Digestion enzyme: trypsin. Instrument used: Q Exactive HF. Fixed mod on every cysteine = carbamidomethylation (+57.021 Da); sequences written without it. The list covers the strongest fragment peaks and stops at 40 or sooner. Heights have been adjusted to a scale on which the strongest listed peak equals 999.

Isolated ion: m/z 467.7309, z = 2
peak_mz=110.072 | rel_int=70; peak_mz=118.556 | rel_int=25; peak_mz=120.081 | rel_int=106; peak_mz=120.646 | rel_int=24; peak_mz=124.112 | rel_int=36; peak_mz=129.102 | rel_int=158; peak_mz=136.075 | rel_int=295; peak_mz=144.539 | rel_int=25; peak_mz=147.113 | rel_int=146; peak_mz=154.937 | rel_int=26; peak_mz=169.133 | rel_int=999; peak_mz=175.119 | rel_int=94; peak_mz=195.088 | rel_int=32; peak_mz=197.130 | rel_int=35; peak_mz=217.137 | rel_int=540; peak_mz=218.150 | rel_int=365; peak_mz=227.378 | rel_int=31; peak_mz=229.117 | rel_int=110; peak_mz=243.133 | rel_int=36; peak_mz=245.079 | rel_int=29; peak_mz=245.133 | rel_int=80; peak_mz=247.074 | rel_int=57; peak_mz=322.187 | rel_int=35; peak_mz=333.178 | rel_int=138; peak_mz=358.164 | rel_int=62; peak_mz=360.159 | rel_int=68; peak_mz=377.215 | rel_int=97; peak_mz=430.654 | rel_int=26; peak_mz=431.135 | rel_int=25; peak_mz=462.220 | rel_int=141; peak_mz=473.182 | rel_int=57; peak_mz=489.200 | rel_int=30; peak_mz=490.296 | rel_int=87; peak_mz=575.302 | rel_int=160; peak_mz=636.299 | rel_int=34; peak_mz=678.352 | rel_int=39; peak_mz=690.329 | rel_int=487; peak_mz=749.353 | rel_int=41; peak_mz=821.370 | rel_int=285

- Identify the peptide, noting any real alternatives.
  LMDIEDAK
Chance of being right: 99%

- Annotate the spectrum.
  [(147.113, "y1"), (218.150, "y2"), (333.178, "y3"), (462.220, "y4"), (575.302, "y5"), (690.329, "y6"), (821.370, "y7"), (245.133, "b2"), (360.159, "b3"), (129.102, "y1-H2O"), (217.137, "a2"), (229.117, "int(DI)"), (243.133, "int(IE)"), (245.079, "int(ED)"), (247.074, "int(MD)"), (358.164, "int(DIE)"), (489.200, "int(MDIE)")]

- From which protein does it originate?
  Sodium/hydrogen exchanger 8 (SLC9A8, Q9Y2E8), residues 473 to 480.

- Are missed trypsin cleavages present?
  No.

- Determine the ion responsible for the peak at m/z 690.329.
  m/z 690.329 is labelled y6, which refers to the last 6 residues (DIEDAK), charge 1+.